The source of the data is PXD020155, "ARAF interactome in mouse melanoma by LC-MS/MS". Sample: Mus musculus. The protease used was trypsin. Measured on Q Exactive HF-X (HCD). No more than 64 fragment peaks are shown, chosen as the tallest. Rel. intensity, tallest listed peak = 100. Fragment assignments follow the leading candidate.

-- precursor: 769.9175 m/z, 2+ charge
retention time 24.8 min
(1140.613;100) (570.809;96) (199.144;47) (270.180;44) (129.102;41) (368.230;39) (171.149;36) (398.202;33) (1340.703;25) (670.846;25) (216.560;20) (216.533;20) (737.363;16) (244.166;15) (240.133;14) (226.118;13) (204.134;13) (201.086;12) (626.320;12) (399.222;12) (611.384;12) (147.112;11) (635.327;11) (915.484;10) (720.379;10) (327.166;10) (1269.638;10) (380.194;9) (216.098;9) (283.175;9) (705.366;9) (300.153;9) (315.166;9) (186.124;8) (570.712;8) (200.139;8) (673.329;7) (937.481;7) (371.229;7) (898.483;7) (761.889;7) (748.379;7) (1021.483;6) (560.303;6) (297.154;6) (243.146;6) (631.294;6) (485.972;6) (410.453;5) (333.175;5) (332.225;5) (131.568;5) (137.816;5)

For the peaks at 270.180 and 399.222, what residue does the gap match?
A gap of 129.042 fits glutamate (E), residue mass 129.043.

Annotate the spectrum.
y10+ 1140.613; y10++ 570.809; b2+ 199.144; b3+ 270.180; y1-H2O+ 129.102; a2+ 171.149; y12+ 1340.703; y12++ 670.846; internal-PQ 226.118; y2+ 204.134; internal-AE 201.086; y11-H2O++ 626.320; b4+ 399.222; y1+ 147.112; y11++ 635.327; y8+ 915.484; y13++ 720.379; y11+ 1269.638; internal-VAE 300.153; y3-H2O+ 315.166; y2-H2O+ 186.124; a4+ 371.229; y8-NH3+ 898.483; y5+ 560.303; internal-PQA 297.154; y3+ 333.175

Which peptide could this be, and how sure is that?
VVAEPQAQRVQEGK
Estimated confidence: almost certain, 99%
Other possibilities: -

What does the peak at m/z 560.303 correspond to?
The annotation at m/z 560.303 is y5+, which stands for the last 5 residues (VQEGK), charge 1+.